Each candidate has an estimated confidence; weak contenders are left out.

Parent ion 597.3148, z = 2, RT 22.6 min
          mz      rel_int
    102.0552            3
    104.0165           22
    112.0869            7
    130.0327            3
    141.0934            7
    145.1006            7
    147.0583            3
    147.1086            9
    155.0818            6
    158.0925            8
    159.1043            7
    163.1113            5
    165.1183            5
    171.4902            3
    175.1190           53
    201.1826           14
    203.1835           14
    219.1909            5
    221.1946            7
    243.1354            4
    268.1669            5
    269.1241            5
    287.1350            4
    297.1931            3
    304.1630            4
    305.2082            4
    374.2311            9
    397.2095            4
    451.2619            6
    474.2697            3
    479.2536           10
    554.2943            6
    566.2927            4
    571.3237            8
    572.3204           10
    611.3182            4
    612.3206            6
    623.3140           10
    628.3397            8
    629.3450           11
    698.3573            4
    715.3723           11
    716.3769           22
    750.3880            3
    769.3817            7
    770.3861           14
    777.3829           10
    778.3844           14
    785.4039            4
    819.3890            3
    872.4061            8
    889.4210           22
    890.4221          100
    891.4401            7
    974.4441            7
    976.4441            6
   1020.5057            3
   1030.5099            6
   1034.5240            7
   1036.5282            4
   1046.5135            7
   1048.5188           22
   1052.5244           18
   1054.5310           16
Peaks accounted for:
- E immonium, 102.06
- R-NH3 immonium, 112.09
- y1-NH3, 158.09
- y1, 175.12
- int. PGL, 268.17
- y2-NH3, 287.14
- y2, 304.16
- int. PGLE, 397.21
- a1, 451.26
- y4, 474.27
- b1, 479.25
- y5-NH3, 554.29
- b2, 566.29
- y5, 571.32
- y6-NH3, 611.32
- b3, 623.31
- y6, 628.34
- y7-NH3, 698.36
- y7, 715.37
- b5, 777.38
Ranked matches:
* [iTRAQ8plex]-C[Propionamide]SGPGLER [90%]
PTMs: an iTRAQ 8-plex tag on the N-terminus and propionamide on C1
Theoretical neutral mass: 1192.6177 Da
Explained intensity: 27%
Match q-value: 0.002
Measured neutral mass: 1192.615 Da
Order not shown by the fragments: none

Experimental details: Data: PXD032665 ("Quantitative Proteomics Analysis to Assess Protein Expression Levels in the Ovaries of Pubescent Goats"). The material is from Capra hircus. Sample details: strain: Anhui white goat; material: ovary; itraq mix: prepubertal and pubertal ovaries. The enzyme used for digestion was trypsin. The mass spectrometer used for acquisition was Q Exactive HF.